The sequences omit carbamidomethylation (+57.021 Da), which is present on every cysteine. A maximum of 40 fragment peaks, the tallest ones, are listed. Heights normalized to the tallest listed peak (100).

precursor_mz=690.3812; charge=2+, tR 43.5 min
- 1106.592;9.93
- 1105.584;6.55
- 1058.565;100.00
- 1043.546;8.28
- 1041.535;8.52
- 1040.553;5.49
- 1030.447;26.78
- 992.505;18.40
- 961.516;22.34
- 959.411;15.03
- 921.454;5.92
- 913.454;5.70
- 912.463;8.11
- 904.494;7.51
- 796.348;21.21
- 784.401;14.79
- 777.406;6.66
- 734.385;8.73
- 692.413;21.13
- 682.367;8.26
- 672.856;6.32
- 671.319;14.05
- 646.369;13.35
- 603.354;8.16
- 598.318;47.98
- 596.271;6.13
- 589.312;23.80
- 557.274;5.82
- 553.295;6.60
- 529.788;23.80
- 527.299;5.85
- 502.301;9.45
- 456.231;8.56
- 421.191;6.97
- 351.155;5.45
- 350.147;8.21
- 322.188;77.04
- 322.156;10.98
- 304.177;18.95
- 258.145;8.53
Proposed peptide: ALHPGGIMTNLQK [99%]
PTMs: none; Molecular formula: C60H102N18O17S; Calculated mass: 1378.7391 Da; Precursor mass error: +6.3 ppm; Bonds covered: 9 of 12; Order not fixed by the main ion series: A1-L2, G6-I7, Q12-K13
Matched peaks:
502.301: y4+
734.385: y6+ +MT
904.494: y8+ +GI
961.516: y9+ +G
1058.565: y10+ +P
529.788: y10++
598.318: y11++ +H
322.188: b3+ +ALH
646.369: b7+
777.406: b8+ +M
992.505: b10+ +TN
1105.584: b11+ +L
553.295: b11++
258.145: y2-NH3+
1040.553: y10-H2O+
1041.535: y10-NH3+
589.312: y11-H2O++
304.177: b3-H2O+
456.231: int(PGGIM)
557.274: int(PGGIMT)

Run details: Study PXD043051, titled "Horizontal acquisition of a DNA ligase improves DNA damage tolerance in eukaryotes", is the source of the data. Derived from Adineta vaga. Conditions of this sample: material: whole animal soluble protein extract. The protease here was trypsin. Instrument: timsTOF Pro.